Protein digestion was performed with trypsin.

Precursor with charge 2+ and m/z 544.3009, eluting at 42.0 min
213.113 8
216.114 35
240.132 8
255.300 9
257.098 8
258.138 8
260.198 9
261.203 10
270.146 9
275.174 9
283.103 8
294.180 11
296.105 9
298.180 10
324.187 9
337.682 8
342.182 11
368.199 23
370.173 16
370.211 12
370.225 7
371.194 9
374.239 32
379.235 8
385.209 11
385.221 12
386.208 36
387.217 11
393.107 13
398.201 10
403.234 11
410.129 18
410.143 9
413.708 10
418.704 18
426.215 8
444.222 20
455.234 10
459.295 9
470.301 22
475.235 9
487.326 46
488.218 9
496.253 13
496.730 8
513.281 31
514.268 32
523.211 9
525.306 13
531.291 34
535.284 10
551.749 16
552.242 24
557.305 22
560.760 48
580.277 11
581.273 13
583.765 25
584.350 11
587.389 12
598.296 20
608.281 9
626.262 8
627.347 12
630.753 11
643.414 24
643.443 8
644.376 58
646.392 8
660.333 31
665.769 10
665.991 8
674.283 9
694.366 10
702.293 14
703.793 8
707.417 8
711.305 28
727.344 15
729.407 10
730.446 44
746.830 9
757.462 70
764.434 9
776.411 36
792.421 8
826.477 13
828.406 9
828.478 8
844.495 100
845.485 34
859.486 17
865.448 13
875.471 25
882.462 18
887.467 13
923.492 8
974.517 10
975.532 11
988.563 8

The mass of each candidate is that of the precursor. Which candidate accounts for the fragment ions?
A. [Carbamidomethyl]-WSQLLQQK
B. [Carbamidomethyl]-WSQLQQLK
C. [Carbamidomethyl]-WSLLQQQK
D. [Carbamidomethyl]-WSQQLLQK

Answer: C

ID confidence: 90%
Assigned peaks:
* 844.495 = y7
* 757.462 = y6
* 644.376 = y5
* 386.208 = y3-NH3
* 216.114 = a1
* 531.291 = y4
* 514.268 = y4-NH3
* 513.281 = y4-H2O
* 557.305 = b4
* 444.222 = b3
* 826.477 = y7-H2O
* 385.221 = y3-H2O
* 627.347 = y5-NH3
* 370.211 = internal LQQ
* 403.234 = y3
* 275.174 = y2
* 426.215 = b3-H2O
* 923.492 = b7-H2O
* 379.235 = y6 2+